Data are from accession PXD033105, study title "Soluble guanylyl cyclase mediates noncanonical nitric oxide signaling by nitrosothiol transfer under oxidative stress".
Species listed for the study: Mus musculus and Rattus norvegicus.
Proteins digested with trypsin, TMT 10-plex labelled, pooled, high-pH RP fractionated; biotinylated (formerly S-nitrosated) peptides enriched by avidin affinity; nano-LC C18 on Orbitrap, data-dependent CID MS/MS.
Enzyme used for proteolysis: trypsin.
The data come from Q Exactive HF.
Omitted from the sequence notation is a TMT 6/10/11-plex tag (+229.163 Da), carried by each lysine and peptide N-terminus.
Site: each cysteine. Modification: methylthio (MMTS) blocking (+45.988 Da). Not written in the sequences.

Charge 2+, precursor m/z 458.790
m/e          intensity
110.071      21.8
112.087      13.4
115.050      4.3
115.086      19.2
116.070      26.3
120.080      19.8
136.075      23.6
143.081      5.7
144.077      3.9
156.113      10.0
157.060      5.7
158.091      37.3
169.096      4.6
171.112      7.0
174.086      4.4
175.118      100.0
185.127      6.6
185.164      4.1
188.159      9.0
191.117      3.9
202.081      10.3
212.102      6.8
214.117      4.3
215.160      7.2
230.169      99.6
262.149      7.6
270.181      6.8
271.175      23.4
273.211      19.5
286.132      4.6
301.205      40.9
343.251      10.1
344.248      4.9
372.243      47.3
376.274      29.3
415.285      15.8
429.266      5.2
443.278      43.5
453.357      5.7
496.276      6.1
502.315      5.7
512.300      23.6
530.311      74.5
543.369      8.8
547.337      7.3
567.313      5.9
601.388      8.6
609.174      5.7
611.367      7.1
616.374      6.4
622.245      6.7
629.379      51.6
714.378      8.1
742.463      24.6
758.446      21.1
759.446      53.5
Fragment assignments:
175.12 → y1
230.17 → whole tag
530.31 → b4
629.38 → b5
372.24 → b2
443.28 → b3
301.21 → b1
158.09 → y1-NH3
742.46 → b6
512.30 → b4-H2O
271.18 → y2-NH3
273.21 → a1
115.09 → internal AA-CO
415.29 → a3
112.09 → imm. R-NH3
601.39 → a5
611.37 → b5-H2O
616.37 → y6
502.32 → a4
143.08 → internal AA
344.25 → a2
Proposed sequence: AAASVLR, 0.95
Modified residues: only the fixed ones | Molecular formula: C37[13C]4H74N11[15N]O11 | Explained intensity: 64% | Bond coverage: 6 of 6 | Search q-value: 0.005 | Stretches of unproven order: none